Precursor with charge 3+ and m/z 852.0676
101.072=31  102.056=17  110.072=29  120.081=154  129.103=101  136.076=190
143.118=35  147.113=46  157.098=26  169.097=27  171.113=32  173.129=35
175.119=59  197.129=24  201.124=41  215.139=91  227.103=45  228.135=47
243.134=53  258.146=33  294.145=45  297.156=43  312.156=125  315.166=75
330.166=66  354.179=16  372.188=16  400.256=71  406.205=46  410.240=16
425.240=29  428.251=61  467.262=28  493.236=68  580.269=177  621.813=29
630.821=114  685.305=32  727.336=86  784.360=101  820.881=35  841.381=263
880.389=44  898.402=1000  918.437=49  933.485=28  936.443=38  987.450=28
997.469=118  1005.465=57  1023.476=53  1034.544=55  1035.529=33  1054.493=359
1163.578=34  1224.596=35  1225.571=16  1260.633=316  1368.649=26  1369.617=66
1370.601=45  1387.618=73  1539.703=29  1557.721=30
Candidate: SGLGLGGGSSYSYGSGLGVGGGFSSSSGR (confidence 99%)
Error: +3.1 ppm
Backbone bonds with an ion: 18 of 28
Fragment matches: y10 = 898.402, y12 = 1054.493, y9 = 841.381, immonium Y = 136.076, y6 = 580.269, immonium F = 120.081, y11 = 997.469, int(GV-CO) = 129.103, y8 = 784.360, y7 = 727.336, b4 = 315.166, b16 = 1387.618, a5 = 400.256, y5 = 493.236, b5 = 428.251, y1 = 175.119, b12-H2O = 1005.465, b12 = 1023.476, b11-H2O = 918.437, int(GLG) = 228.135, y4 = 406.205, y10-H2O = 880.389, b4-H2O = 297.156, b11 = 936.443, int(GL-CO) = 143.118, y14 = 1224.596, b3 = 258.146, int(GL) = 171.113, b18 = 1557.721, b18-H2O = 1539.703, b6-H2O = 467.262, y16 = 1368.649, int(GV) = 157.098, b5-H2O = 410.240

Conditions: Origin (species): Homo sapiens. Conditions of this sample: material: stimulated saliva; extract: LysC and trypsin digest; method: nano-LC C18 reversed phase, Q Exactive HF, top12 DDA HCD. Fragmented using HCD.